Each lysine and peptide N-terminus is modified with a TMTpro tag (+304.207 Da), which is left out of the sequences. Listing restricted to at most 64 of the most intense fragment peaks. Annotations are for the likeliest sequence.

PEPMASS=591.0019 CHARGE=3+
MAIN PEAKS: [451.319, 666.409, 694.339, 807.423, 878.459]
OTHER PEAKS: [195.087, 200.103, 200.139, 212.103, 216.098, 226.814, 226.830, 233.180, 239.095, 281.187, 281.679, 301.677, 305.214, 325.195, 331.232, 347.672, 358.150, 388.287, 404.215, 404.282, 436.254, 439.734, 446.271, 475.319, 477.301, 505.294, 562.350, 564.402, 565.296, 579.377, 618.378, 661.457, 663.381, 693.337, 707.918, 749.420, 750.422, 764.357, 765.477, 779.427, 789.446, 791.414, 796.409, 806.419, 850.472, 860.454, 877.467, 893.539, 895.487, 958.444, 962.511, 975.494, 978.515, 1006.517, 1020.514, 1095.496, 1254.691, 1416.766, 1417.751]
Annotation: 694.339 [b3], 451.319 [y1], 666.409 [y3], 807.423 [b4], 878.459 [b5], 579.377 [y2], 1006.517 [b6], 765.477 [y4], 565.296 [b2], 562.350 [y2-NH3], 436.254 [b1], 200.103 [internal AQ], 305.214 [whole tag], 779.427 [a4], 281.679 [y2-NH3++], 216.098 [internal SQ], 325.195 [y3-NH3++], 860.454 [b5-H2O], 893.539 [y5]
Potential peptides:
- MQ(+0.98)ELAQVSQK - 99%
Mods: deamidation on Q2; Error: -0.2 ppm; Neutral mass: 1769.984 Da; Order not fixed by the main ion series: none

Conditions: Digestion protease: trypsin. Source instrument: Orbitrap Fusion Lumos.